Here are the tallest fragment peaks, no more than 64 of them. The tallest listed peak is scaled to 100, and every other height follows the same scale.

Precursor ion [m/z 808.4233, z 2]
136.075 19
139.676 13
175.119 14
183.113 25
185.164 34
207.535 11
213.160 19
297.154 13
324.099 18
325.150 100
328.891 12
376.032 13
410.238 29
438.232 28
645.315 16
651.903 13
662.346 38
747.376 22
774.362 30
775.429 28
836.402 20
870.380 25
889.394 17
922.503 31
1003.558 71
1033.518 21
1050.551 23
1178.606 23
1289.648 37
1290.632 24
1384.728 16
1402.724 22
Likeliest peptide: [Gln->pyro-Glu]-QVNLQQFIQQTGTK
Estimated confidence: very likely
Calculated mass: 1614.8366 Da
Precursor mass error: -2.8 ppm
Share of listed intensity explained: 45%
Backbone bonds with an ion: 6 of 13
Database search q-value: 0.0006
Organism: Homo sapiens
Order not shown by the fragments: Q1-N3, Q9-K14
Identified fragments: 325.150 -> b3; 662.346 -> y6; 922.503 -> y8; 410.238 -> a4; 438.232 -> b4; 775.429 -> y7; 183.113 -> a2; 1050.551 -> y9; 1178.606 -> y10; 1033.518 -> y9-NH3; 645.315 -> y6-NH3; 297.154 -> a3

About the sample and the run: Species of origin: Homo sapiens. Protein cleavage by trypsin. The instrument was Orbitrap Fusion Lumos.